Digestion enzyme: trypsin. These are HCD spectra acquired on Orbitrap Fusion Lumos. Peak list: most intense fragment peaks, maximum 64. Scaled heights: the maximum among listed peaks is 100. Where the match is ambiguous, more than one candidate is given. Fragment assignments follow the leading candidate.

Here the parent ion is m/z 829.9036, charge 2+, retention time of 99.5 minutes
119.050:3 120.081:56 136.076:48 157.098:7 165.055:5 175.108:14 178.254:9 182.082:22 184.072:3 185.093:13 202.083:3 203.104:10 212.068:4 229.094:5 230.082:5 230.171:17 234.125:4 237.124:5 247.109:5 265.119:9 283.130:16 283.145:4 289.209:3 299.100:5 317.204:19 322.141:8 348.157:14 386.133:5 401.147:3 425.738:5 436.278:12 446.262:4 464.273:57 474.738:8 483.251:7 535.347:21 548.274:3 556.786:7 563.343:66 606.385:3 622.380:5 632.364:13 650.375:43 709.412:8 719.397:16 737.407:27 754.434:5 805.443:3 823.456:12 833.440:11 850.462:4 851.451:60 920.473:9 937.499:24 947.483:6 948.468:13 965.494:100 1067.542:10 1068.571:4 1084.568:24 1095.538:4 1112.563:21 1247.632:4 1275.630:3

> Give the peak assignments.
182.082 [y1 +Y], 283.130 [y2 +T], 317.204 [b1 +(+229.16)-S], 464.273 [b2 +F], 563.343 [b3 +V], 650.375 [b4 +S], 737.407 [b5 +S], 851.451 [b6 +N], 965.494 [b7 +N], 1112.563 [b8 +F], 1275.630 [b9 +Y], 265.119 [y2-H2O], 446.262 [b2-H2O], 632.364 [b4-H2O], 719.397 [b5-H2O], 833.440 [b6-H2O], 947.483 [b7-H2O], 948.468 [b7-NH3], 1095.538 [b8-NH3], 289.209 [a1], 436.278 [a2], 535.347 [a3], 622.380 [a4], 709.412 [a5], 823.456 [a6], 937.499 [a7], 1084.568 [a8], 1247.632 [a9], 175.108 [internal-TT-CO], 184.072 [internal-SN-H2O], 185.093 [internal-TT-H2O], 202.083 [internal-SN], 203.104 [internal-TT], 229.094 [internal-NN], 120.081 [immonium F], 136.076 [immonium Y], 230.171 [tag ion]

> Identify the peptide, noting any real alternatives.
(+229.16)-SFVSSNNFYTTY (confidence 99%)

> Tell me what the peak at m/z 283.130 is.
The peak at m/z 283.130 is y2: the last 2 residues (TY), charge 1+.